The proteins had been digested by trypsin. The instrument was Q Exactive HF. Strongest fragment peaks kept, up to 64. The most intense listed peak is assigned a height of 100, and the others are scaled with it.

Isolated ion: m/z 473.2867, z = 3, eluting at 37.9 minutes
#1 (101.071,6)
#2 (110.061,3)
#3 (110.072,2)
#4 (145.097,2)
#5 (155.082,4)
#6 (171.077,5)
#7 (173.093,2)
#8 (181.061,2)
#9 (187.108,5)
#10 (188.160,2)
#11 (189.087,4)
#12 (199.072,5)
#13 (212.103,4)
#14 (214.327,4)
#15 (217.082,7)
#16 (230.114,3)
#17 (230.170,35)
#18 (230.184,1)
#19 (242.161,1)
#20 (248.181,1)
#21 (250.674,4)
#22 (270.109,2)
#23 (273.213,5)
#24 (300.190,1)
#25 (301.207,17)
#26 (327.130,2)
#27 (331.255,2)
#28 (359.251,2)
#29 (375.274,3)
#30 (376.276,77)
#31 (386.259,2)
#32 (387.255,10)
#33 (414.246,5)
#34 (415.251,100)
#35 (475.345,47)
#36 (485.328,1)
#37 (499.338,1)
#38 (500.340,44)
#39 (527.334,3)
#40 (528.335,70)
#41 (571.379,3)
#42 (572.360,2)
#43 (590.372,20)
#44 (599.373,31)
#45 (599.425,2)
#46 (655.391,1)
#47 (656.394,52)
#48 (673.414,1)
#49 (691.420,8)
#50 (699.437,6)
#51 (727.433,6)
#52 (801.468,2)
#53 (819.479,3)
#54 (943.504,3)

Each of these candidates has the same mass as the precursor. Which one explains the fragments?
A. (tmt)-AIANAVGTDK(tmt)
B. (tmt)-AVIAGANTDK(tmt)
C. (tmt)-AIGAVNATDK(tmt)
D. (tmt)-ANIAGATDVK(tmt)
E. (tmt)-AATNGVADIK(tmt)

(tmt)-ANIAGATDVK(tmt), candidate D. A count of matched b and y ions gives 5 for A, 2 for B, 2 for C, 12 for D and 2 for E.

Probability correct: 0.99
Interpreted peaks: 145.097 [internal-AT-CO] | 155.082 [internal-AT-H2O] | 173.093 [internal-AT] | 189.087 [internal-TD-CO] | 199.072 [internal-TD-H2O] | 212.103 [internal-GAT-H2O] | 217.082 [internal-TD] | 230.114 [internal-GAT] | 230.170 [tag ion] | 273.213 [a1] | 301.207 [b1] | 359.251 [y1-NH3] | 376.276 [y1] | 387.255 [a2] | 415.251 [b2] | 475.345 [y2] | 500.340 [a3] | 528.335 [b3] | 571.379 [a4] | 572.360 [y3-H2O] | 590.372 [y3] | 599.373 [b4] | 656.394 [b5] | 673.414 [y4-H2O] | 691.420 [y4] | 699.437 [a6] | 727.433 [b6] | 801.468 [y6-H2O] | 819.479 [y6] | 943.504 [b8]